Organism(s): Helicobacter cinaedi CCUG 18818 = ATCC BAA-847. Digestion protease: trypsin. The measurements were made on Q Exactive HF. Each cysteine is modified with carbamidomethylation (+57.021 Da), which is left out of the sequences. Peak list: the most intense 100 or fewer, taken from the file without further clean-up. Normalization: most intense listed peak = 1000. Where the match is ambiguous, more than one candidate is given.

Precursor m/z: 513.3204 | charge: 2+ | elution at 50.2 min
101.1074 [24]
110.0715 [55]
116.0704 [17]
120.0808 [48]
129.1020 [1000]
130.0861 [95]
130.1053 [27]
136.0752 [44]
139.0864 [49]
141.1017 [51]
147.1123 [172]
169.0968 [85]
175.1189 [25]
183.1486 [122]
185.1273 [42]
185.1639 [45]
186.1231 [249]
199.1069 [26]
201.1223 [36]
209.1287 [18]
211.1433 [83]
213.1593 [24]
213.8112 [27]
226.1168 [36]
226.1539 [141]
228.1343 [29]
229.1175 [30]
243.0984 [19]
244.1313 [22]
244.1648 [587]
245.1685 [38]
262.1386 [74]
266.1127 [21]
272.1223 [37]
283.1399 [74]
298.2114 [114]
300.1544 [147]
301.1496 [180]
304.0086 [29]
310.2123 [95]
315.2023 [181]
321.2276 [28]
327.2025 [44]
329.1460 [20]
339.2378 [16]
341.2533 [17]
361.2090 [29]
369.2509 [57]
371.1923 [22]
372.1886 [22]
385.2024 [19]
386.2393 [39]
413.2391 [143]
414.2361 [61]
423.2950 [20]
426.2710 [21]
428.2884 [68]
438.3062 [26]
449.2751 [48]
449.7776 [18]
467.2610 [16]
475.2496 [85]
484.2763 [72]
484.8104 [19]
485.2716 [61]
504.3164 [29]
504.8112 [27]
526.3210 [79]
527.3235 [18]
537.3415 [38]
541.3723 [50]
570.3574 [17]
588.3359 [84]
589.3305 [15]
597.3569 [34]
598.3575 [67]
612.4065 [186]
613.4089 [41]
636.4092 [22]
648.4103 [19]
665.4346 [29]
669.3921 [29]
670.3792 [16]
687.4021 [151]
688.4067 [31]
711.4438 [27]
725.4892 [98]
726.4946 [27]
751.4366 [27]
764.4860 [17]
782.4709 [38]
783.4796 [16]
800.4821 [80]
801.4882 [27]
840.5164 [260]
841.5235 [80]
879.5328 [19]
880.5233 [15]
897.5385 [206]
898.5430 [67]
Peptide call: GKDIAILAPK (prob. 99%)
Elemental formula: C47H84N12O13
Explained intensity: 64%
Cleavages seen: 9 of 9
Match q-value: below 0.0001
Residues the ladder does not order: none
Assigned peaks:
  101.1074 K immonium
  129.1020 y1-H2O
  130.0861 y1-NH3
  130.1053 y1-H2O M+1
  147.1123 y1
  169.0968 b2-NH3
  186.1231 b2
  226.1539 y2-H2O
  244.1648 y2
  245.1685 y2 M+1
  283.1399 b3-H2O
  298.2114 internal-IAI
  300.1544 internal-DIA
  301.1496 b3
  315.2023 y3
  369.2509 internal-AILA
  386.2393 a4
  413.2391 internal-DIAI
  414.2361 b4
  428.2884 y4
  467.2610 b5-H2O
  484.8104 y9 2+
  485.2716 b5
  504.3164 precursor-H2O 2+
  504.8112 precursor-NH3 2+
  541.3723 y5
  570.3574 a6
  598.3575 b6
  612.4065 y6
  613.4089 y6 M+1
  711.4438 b7
  725.4892 y7
  726.4946 y7 M+1
  782.4709 b8
  783.4796 b8 M+1
  840.5164 y8
  841.5235 y8 M+1
  879.5328 b9